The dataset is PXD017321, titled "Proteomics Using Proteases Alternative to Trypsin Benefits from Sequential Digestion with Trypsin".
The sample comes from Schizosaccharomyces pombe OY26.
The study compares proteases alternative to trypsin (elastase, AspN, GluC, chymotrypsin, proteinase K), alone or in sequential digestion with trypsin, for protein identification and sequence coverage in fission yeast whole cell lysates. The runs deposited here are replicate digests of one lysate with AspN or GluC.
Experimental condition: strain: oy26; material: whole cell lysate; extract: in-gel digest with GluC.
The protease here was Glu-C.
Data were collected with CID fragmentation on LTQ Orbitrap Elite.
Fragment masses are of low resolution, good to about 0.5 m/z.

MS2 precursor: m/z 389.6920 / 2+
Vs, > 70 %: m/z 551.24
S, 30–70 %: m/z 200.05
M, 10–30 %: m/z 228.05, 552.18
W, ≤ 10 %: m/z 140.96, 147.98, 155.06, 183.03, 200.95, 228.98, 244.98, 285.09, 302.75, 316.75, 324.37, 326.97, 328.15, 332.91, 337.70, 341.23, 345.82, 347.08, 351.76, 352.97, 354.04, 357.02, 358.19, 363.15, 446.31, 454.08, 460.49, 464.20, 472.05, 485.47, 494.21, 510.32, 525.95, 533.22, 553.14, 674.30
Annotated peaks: 363.15 y3 +KSE; 494.21 y4 +M; 551.24 y5 +G; 228.05 b2 +NI; 285.09 b3 +G; 200.05 a2; 552.18 y5 isotope
Putative IDs:
1. NIGMKSE (prob. 99%)
Mass error: +0.5 ppm
Matched intensity: 72%
Bonds covered: 3 of 6
Protein's organism: Schizosaccharomyces pombe
Order not fixed by the main ion series: N1-I2, K5-E7